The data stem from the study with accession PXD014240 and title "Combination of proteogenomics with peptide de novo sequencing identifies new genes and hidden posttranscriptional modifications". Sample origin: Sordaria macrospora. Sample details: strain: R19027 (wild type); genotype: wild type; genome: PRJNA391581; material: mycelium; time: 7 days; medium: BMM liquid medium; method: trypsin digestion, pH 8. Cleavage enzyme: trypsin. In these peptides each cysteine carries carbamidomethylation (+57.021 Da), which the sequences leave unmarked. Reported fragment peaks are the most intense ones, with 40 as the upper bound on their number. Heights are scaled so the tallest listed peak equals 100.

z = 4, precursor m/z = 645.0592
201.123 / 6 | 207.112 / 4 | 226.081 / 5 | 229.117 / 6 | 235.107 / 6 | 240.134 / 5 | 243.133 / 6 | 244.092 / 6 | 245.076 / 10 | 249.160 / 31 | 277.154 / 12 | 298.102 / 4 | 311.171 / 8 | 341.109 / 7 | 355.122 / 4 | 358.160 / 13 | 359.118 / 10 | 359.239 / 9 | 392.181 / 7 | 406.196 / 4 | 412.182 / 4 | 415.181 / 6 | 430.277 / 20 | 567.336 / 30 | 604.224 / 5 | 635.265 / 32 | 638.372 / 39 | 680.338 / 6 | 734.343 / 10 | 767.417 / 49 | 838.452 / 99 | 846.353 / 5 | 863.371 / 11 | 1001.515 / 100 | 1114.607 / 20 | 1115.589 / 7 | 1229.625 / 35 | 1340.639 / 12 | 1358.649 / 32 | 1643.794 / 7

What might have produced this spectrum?
#1 YIENDVEADGLEDLYAEAHAAIR	confident, 99%

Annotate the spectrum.
201.123 is internal-VE-28 | 207.112 is internal-YA-28 | 226.081 is internal-EN-18 | 229.117 is internal-VE | 235.107 is internal-YA | 243.133 is internal-IE | 244.092 is internal-EN | 245.076 is internal-ED | 249.160 is a2 | 277.154 is b2 | 341.109 is internal-END-18 | 358.160 is internal-LED | 359.118 is internal-END | 359.239 is y3 | 392.181 is internal-DLY | 406.196 is b3 | 415.181 is internal-DVEA | 430.277 is y4 | 567.336 is y5 | 635.265 is b5 | 638.372 is y6 | 734.343 is b6 | 767.417 is y7 | 838.452 is y8 | 846.353 is b7-17 | 863.371 is b7 | 1001.515 is y9 | 1114.607 is y10 | 1229.625 is y11 | 1340.639 is y12-18 | 1358.649 is y12 | 1643.794 is y15

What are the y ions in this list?
y3, y4, y5, y6, y7, y8, y9, y10, y11, y12 and y15.

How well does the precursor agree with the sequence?
From the calculated m/z, 645.0580, an error of +1.8 ppm follows.

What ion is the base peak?
The ion observed at m/z 1001.515 is y9. It represents the last 9 residues (YAEAHAAIR), charge 1+.